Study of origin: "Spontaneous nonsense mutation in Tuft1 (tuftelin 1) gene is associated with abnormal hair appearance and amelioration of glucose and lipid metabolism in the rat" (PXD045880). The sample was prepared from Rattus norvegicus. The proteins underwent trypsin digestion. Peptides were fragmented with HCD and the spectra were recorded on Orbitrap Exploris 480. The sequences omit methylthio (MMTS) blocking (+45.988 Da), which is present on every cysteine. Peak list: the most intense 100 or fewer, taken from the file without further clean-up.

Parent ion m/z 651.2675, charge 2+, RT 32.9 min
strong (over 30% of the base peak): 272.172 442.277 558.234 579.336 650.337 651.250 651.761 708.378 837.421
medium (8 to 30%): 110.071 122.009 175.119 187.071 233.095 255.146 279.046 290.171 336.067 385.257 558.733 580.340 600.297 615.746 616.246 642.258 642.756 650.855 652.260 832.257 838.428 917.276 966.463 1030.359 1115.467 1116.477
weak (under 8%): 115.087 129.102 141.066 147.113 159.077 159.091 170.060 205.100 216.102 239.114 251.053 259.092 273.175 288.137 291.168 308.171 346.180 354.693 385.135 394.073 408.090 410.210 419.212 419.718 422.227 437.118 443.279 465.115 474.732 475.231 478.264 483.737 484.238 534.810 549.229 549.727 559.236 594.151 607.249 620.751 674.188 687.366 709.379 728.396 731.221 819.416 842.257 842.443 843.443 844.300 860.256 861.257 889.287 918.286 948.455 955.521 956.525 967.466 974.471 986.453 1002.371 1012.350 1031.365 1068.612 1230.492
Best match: ADCEEEHGIPR [99%]
Elemental formula: C51H80N16O20S2
Precursor error: +2.2 ppm
Bonds covered: 10 of 10
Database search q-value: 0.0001
Species: Rattus norvegicus
Residues whose order the peaks leave open: none
Peak assignments:
immonium H 110.07
a_2 159.08
y_1 175.12
b_2 187.07
int(CE-28) 251.05
y_2-17 255.15
int(EE) 259.09
y_2 272.17
y_2+i 273.18
int(CE) 279.05
y_5^2 290.17
int(HGI) 308.17
b_3 336.07
y_6-17^2 346.18
y_6^2 354.69
y_3 385.26
int(DCE) 394.07
int(CEE) 408.09
y_7-18^2 410.21
y_7^2 419.21
a_4 437.12
y_4 442.28
y_4+i 443.28
b_4 465.12
y_8-18^2 474.73
y_8-18^2+i 475.23
y_8^2 483.74
y_8^2+i 484.24
y_9-18^2 549.23
y_9-18^2+i 549.73
y_9^2 558.23
y_9^2+i 558.73
y_9^2+2i 559.24
y_5 579.34
y_5+i 580.34
b_5 594.15
y_10^2 615.75
y_10^2+i 616.25
p-18^2 642.26
p-18^2+i 642.76
y_6 708.38
y_6+i 709.38
y_7-18 819.42
a_7 832.26
y_7 837.42
y_7+i 838.43
b_7 860.26
b_7+i 861.26
a_8 889.29
b_8 917.28
b_8+i 918.29
y_8-18 948.46
y_8 966.46
y_8+i 967.47
a_9 1002.37
b_9-18 1012.35
b_9 1030.36
b_9+i 1031.37
y_9 1115.47
y_9+i 1116.48
y_10 1230.49